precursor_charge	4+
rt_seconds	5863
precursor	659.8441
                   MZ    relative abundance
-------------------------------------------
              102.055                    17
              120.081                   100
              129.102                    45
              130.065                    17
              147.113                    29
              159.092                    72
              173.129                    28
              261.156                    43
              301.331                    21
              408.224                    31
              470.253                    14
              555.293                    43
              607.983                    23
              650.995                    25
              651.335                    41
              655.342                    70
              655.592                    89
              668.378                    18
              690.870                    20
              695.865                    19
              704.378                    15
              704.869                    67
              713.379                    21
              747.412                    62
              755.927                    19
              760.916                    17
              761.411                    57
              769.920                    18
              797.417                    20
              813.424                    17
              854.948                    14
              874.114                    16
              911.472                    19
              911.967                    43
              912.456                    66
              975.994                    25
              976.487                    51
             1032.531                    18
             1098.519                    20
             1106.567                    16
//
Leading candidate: QAEVRSGIIRNNSIWDELFFNK
Estimated confidence: 0.90
Could also be: none found
Modifications: none
Mass error: -1.3 ppm
Share of listed intensity explained: 76%
Organism: Mus musculus
Observed mass: 2635.347 Da
Matched peaks: 147.11 -> y1; 261.16 -> y2; 408.22 -> y3; 555.29 -> y4; 668.38 -> y5; 797.42 -> y6; 912.46 -> y7; 1098.52 -> y8; 713.38 -> b13++; 769.92 -> b14++; 129.10 -> y1-H2O; 704.38 -> b13-H2O++; 704.87 -> b13-NH3++; 760.92 -> b14-H2O++; 761.41 -> b14-NH3++; 911.47 -> b16-H2O++; 911.97 -> b16-NH3++; 975.99 -> b17-H2O++; 976.49 -> b17-NH3++; 1032.53 -> b18-H2O++; 1106.57 -> b19-NH3++; 655.34 -> precursor-H2O++++; 655.59 -> precursor-NH3++++; 102.06 -> immonium E; 120.08 -> immonium F; 159.09 -> immonium W

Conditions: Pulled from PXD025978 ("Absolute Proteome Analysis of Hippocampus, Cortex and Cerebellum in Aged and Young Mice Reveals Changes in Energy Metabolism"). Sample species: Mus musculus. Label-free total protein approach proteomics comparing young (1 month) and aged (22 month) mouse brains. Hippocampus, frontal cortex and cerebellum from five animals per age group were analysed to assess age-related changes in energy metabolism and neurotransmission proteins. Recorded for this sample: strain: C57BL/10J; extract: SDS lysate, MED FASP LysC and trypsin digest. The protease used was trypsin. Recorded with HCD fragmentation (instrument: Q Exactive HF).